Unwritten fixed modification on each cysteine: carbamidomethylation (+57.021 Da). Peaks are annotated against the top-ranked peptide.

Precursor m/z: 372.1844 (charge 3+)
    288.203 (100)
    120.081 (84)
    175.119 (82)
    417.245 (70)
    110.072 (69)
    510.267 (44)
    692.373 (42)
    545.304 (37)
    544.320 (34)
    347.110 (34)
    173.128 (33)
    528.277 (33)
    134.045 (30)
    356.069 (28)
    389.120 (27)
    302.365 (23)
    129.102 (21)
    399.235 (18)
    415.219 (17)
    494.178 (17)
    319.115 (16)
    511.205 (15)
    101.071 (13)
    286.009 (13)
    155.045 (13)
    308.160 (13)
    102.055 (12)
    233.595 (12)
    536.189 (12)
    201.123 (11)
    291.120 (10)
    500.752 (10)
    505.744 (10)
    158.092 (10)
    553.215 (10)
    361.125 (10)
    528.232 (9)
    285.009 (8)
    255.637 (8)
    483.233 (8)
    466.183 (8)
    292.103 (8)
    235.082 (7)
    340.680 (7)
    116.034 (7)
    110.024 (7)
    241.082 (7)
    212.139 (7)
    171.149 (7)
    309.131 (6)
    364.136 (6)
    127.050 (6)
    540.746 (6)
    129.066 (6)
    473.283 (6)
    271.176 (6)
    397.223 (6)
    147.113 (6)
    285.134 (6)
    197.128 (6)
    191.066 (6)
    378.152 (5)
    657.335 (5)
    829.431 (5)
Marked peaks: 175.119 [y1]; 288.203 [y2]; 417.245 [y3]; 545.304 [y4]; 692.373 [y5]; 829.431 [y6]; 415.219 [y6^2]; 500.752 [y8^2]; 158.092 [y1-NH3]; 271.176 [y2-NH3]; 399.235 [y3-H2O]; 528.277 [y4-NH3]; 155.045 [b2-NH3]; 553.215 [b5-NH3]; 285.134 [HF internal]; 309.131 [GNH internal]; 101.071 [immonium Q]; 102.055 [immonium E]; 110.072 [immonium H]; 120.081 [immonium F]
Plausible peptides: {"NGNHFQEIR": "almost certain"}
Modifications: none | Explained intensity: 53% | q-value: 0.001 | Neutral mass: 1113.531 Da | Termini: one end was not made by the enzyme

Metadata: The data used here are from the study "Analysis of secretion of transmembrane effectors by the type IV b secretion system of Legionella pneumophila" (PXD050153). The sample originates from Legionella pneumophila. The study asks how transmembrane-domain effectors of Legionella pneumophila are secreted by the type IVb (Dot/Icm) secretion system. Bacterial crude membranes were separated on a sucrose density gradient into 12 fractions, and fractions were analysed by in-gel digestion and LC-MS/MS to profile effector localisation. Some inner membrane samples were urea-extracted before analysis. Digestion protease: trypsin. Spectra from Q Exactive, fragmentation method HCD.